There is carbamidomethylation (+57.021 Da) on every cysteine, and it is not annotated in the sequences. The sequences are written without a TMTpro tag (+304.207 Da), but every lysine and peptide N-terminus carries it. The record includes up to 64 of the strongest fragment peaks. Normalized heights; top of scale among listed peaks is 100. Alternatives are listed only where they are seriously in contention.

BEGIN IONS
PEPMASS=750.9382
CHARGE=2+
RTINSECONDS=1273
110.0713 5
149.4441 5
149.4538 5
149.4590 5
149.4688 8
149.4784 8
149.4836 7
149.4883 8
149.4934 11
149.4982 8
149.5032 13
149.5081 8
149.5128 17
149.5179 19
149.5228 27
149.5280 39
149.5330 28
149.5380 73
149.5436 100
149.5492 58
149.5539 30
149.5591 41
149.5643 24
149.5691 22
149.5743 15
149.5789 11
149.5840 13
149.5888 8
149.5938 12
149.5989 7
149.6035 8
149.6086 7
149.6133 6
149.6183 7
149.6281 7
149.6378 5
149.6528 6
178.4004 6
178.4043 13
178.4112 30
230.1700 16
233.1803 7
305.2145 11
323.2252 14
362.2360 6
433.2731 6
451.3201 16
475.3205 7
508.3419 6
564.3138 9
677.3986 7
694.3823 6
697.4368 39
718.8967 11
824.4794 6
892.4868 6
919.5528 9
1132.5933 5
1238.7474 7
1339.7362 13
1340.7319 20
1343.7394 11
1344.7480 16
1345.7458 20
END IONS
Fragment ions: 451.3201 -> y1 | 508.3419 -> y2 | 824.4794 -> y5 | 362.2360 -> b1 | 433.2731 -> b2 | 564.3138 -> b3 | 677.3986 -> b4 | 892.4868 -> b6 | 919.5528 -> y6-H2O | 305.2145 -> intact tag
Match: GAMLTNTGK, 0.90
Mods: only the fixed ones
Chemical formula: C52[13C]14H115N13[15N]4O19S
Precursor error: -0.6 ppm
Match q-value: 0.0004
Source protein: E3 ubiquitin-protein ligase RBBP6 (RBBP6, Q7Z6E9)
Species: Homo sapiens

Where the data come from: The sample derives from Homo sapiens. Recorded for this sample: strain: HCT116; material: cell lysate; extract: soluble fraction after 48-58 °C heat gradient; multiplexed treatments: water control, O-acetyl-ADP-ribose, ADP-ribose, nicotinamide, NAD, AMP (1 mM each). The digest was prepared with trypsin. Instrument: Orbitrap Fusion Lumos, HCD.